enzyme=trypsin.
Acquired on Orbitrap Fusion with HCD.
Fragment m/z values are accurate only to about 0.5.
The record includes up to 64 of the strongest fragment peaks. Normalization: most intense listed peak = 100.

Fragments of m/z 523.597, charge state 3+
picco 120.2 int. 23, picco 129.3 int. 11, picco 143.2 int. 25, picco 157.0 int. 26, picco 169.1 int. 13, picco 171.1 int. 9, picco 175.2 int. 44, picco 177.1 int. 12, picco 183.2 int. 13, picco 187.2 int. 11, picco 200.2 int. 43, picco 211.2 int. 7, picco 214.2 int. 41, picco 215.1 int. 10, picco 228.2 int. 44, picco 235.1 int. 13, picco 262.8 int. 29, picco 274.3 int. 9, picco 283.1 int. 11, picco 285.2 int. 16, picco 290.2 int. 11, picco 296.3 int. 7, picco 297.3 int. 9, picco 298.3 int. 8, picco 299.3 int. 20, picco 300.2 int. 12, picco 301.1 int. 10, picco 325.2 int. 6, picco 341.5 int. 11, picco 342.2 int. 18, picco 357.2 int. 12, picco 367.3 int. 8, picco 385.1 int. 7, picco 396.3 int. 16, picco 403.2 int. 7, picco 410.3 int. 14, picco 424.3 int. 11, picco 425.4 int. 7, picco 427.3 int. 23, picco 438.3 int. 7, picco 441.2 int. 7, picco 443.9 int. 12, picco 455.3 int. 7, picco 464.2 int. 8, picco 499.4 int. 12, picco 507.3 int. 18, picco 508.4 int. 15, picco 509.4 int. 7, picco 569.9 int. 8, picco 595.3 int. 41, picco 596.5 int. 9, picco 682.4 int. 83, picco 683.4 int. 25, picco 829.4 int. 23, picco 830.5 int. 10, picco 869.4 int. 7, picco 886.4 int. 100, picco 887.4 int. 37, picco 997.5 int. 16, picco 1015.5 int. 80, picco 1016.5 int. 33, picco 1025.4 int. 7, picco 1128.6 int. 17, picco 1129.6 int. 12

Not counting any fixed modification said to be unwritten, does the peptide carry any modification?
None to report.

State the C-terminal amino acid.
Arginine, i.e. R.

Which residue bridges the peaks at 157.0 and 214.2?
Gap: 57.2 | Match: glycine (G) | Residue mass: 57.0

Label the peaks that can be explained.
886.4 y8 | 682.4 y6 | 1015.5 y9 | 175.2 y1 | 214.2 b3 | 887.4 y8+i | 1016.5 y9+i | 262.8 y4(2+) | 157.0 b2 | 120.2 imm F | 829.4 y7 | 427.3 y3 | 299.3 a4 | 507.3 y4-17 | 342.2 b7(2+) | 1128.6 y10 | 997.5 y9-18 | 443.9 y8(2+) | 499.4 y9-18(2+) | 1129.6 y10+i | 424.3 b5-17 | 290.2 y2 | 830.5 y7+i | 441.2 b5 | 296.3 y8(3+)

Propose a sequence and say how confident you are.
{"VGGLNLEGFASPHDR": "98%"}

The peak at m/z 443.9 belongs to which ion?
Peak at m/z 443.9, assigned y8(2+): the last 8 residues (GFASPHDR), charge 2+.

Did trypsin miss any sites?
The peptide contains none.